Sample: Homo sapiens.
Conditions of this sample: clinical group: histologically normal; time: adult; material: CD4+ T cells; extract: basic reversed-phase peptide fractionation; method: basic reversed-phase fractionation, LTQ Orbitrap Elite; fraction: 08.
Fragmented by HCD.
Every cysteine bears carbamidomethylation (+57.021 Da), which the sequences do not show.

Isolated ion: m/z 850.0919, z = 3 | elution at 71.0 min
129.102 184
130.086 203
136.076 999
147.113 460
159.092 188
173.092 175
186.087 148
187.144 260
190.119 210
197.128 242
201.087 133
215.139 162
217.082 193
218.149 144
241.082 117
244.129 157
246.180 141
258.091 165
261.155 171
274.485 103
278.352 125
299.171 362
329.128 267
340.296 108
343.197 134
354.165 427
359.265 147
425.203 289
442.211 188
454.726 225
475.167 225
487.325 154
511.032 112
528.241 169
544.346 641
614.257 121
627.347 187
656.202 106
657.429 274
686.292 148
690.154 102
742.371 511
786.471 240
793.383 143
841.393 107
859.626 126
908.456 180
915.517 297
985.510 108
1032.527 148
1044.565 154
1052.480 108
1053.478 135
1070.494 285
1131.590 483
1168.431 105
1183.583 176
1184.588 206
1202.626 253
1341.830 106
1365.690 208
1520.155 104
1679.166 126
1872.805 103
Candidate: TLQGNLDPCALYASEEEIGQLVK
Chance of being right: 0.99
PTMs: only the fixed ones
Monoisotopic mass: 2547.2527 Da
Share of listed intensity explained: 65%
Protein: Uroporphyrinogen decarboxylase (UROD, P06132)
Observed mass: 2547.254 Da
Stretches of unproven order: T1-L2, G4-L6, P8-A10
Annotation: [(129.102, "y1-H2O"), (130.086, "y1-NH3"), (136.076, "Y immonium"), (147.113, "y1"), (186.087, "QG internal"), (187.144, "a2"), (197.128, "b2-H2O"), (215.139, "b2"), (217.082, "SE internal"), (246.180, "y2"), (258.091, "PC internal"), (299.171, "LQG internal"), (329.128, "PCA internal"), (343.197, "b3"), (359.265, "y3"), (442.211, "PCAL internal"), (475.167, "SEEE internal"), (487.325, "y4"), (544.346, "y5"), (627.347, "b6"), (657.429, "y6"), (742.371, "b7"), (786.471, "y7"), (915.517, "y8"), (1044.565, "y9"), (1052.480, "b10-H2O"), (1053.478, "b10-H2O 13C"), (1070.494, "b10"), (1131.590, "y10"), (1183.583, "b11"), (1184.588, "b11 13C"), (1202.626, "y11"), (1365.690, "y12")]